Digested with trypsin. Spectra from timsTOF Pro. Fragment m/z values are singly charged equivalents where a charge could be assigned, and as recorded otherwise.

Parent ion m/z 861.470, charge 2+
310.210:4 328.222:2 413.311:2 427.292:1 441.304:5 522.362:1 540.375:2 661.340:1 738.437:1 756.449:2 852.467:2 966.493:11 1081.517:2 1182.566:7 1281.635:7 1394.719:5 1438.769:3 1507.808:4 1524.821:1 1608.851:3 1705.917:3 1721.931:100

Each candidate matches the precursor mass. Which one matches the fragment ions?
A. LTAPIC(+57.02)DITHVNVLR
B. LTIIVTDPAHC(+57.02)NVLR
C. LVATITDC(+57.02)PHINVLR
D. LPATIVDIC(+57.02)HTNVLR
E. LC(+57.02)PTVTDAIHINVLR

The answer is B. A count of matched b and y ions gives 2 for A, 12 for B, 2 for C, 1 for D and 1 for E.

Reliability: confident, 99%
Peak identities: b3-H2O (310.210), b3 (328.222), a4 (413.311), int TIIV (427.292), b4 (441.304), b5-H2O (522.362), b5 (540.375), y5 (661.340), b7-H2O (738.437), b7 (756.449), p-H2O^2 (852.467), y8 (966.493), y9 (1081.517), y10 (1182.566), y11 (1281.635), y12 (1394.719), y13 (1507.808), y14 (1608.851), p (1721.931)